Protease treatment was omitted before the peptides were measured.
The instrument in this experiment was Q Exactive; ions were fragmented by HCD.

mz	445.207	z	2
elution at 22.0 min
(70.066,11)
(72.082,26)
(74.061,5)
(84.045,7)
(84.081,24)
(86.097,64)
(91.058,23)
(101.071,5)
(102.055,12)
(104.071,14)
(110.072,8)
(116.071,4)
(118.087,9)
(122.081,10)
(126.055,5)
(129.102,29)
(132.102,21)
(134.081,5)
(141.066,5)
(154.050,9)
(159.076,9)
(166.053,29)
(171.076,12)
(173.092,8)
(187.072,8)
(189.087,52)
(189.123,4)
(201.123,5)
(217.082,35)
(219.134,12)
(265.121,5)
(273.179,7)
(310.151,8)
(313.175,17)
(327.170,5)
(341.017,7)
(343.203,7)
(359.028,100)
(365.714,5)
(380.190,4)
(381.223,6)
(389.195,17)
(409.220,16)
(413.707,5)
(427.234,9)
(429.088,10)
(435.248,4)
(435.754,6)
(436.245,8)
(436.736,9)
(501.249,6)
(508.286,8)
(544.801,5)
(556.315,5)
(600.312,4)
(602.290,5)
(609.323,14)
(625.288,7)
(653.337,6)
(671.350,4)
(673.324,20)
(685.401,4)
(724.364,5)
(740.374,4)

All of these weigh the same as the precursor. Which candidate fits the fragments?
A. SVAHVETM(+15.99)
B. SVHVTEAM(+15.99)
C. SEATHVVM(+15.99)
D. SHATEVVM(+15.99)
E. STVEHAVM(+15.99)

The answer is C, SEATHVVM(+15.99). In terms of matched b and y ions, the counts are 2 for A, 4 for B, 8 for C, 4 for D and 5 for E.

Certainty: 99%
Explained peaks: y1 = 166.053; y2 = 265.121; y4 = 501.249; y5 = 602.290; y6 = 673.324; b2 = 217.082; b6 = 625.288; b7 = 724.364; y2-64 = 201.123; a2 = 189.087; internal ATH = 310.151; internal ATHV = 409.220; imm. V = 72.082; imm. T = 74.061; imm. E-18 = 84.045; imm. E = 102.055; imm. H = 110.072